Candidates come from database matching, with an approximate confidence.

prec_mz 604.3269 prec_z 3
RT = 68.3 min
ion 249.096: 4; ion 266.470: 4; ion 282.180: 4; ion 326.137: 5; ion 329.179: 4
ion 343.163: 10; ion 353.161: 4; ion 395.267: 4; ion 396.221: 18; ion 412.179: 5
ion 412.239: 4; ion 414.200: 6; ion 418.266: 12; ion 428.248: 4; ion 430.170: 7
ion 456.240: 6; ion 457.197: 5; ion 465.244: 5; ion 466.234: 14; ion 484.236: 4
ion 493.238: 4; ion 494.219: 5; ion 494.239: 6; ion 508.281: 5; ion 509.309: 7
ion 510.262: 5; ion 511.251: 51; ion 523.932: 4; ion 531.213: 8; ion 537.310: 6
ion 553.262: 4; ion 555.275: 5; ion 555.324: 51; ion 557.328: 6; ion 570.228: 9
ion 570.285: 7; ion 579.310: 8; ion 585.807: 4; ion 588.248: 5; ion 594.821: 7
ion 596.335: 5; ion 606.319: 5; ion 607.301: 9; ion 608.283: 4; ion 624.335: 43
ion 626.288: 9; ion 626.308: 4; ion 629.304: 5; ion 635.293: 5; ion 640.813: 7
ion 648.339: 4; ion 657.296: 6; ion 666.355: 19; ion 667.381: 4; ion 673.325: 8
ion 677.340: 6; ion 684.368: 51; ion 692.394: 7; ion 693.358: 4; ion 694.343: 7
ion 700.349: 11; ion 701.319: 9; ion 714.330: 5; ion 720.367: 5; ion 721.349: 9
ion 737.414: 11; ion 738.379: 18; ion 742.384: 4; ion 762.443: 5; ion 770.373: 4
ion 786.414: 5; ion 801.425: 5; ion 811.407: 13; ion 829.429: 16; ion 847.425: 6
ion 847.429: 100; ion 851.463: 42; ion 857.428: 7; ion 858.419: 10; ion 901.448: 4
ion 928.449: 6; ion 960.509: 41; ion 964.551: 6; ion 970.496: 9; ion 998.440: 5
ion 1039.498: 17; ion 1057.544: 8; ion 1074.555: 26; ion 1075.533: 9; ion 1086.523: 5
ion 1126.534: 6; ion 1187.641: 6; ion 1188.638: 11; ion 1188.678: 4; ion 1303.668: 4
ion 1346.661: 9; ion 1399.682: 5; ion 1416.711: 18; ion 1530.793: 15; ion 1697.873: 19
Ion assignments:
m/z 418.266: y4
m/z 555.324: y5 +H
m/z 684.368: y6 +E
m/z 847.429: y7 +Y
m/z 960.509: y8 +L
m/z 1074.555: y9 +N
m/z 1187.641: y10 +L
m/z 1416.711: y12 +ND
m/z 1697.873: y15 +PAI
m/z 282.180: b3 +IPA
m/z 395.267: b4 +I
m/z 509.309: b5 +N
m/z 624.335: b6 +D
m/z 737.414: b7 +L
m/z 851.463: b8 +N
m/z 964.551: b9 +L
m/z 537.310: y5-H2O
m/z 666.355: y6-H2O
m/z 829.429: y7-H2O
m/z 1057.544: y9-NH3
m/z 585.807: y10-NH3^2
m/z 1399.682: y12-NH3
m/z 700.349: y12-NH3^2
m/z 606.319: b6-H2O
m/z 607.301: b6-NH3
m/z 596.335: a6
m/z 343.163: int IND
m/z 396.221: int PAIN
m/z 414.200: int AIND
m/z 430.170: int YEH
m/z 511.251: int PAIND
Suggested sequence: IPAINDLNLYEHTGLK
Match confidence: secure, 99%
Explained intensity: 58%; Bond coverage: 11 of 15; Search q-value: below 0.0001; Measured neutral mass: 1809.959 Da; Order taken from the database: P2-A3, T13-K16

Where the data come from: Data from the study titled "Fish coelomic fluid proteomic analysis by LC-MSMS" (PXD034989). The digesting enzyme was trypsin. Measurements were performed with timsTOF Pro as the instrument.